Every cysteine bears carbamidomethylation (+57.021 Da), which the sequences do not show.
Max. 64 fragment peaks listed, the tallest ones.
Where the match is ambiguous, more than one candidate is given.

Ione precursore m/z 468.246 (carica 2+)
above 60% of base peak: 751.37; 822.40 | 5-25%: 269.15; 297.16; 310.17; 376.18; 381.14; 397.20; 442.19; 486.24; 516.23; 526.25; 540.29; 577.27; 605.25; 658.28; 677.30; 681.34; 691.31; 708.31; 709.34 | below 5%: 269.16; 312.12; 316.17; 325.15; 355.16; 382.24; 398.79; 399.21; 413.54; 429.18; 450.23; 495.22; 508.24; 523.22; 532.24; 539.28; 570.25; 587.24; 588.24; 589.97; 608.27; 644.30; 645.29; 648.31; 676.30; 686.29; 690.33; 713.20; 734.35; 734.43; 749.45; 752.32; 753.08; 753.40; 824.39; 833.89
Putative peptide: LAEQPSYK
Estimated probability: 65%
Could also be: something else (confidence 35%)
Observed mass: 934.477 Da
Ions assigned:
ion	m/z
y2	310.17
y6^2	376.18
y3	397.20
internal EQPS	442.19
b5	539.28
y6	751.37
y7	822.40

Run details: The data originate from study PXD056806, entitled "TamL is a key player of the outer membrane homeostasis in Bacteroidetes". The sample derives from Flavobacterium johnsoniae. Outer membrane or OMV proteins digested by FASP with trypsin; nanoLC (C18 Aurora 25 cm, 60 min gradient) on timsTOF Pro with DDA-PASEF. Conditions of this sample: medium: CYE medium. Proteins were digested with trypsin. For these measurements the instrument was timsTOF Pro.